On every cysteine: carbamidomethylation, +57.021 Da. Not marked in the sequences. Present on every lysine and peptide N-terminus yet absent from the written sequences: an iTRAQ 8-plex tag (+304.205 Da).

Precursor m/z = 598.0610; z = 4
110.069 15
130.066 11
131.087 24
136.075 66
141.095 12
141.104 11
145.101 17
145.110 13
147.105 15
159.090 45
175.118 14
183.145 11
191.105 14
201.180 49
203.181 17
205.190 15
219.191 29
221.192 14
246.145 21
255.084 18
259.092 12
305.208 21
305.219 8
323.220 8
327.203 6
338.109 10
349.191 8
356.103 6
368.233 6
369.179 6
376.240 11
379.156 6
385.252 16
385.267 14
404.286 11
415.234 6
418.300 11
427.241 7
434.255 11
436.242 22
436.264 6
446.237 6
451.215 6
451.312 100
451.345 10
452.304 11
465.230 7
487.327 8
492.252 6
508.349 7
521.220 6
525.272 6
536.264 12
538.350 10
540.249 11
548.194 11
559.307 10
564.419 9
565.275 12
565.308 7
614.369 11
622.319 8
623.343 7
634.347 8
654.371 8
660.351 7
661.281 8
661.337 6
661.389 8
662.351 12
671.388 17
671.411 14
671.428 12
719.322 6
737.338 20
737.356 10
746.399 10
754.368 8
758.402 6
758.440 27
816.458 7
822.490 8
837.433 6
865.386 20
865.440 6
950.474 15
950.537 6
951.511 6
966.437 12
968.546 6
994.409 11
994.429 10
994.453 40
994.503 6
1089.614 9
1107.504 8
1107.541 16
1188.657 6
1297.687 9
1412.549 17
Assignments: 136.075 [immonium Y]; 159.090 [immonium W]; 436.264 [y5++]; 451.312 [y1]; 622.319 [b3]; 654.371 [y3-NH3]; 671.411 [y3]; 719.322 [b4-H2O]; 737.338 [b4]; 758.440 [y4]; 865.386 [b5]; 994.453 [b6]; 1107.541 [b7]
Possible identities: {"MEGDQEIWAGPLSGYK": 0.99}
Molecular formula: C93[13C]14H165N25[15N]2O32S | Explained intensity: 28% | Residues whose order the peaks leave open: M1-G3, W8-P11, G14-Y15

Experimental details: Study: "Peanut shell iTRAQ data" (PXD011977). Sample: Arachis hypogaea. The sample: run type: fraction series; material: shell; extract: high-pH reversed-phase peptide fraction; itraq channels: mixed treatment conditions. Cleaved with trypsin. The data come from TripleTOF 5600.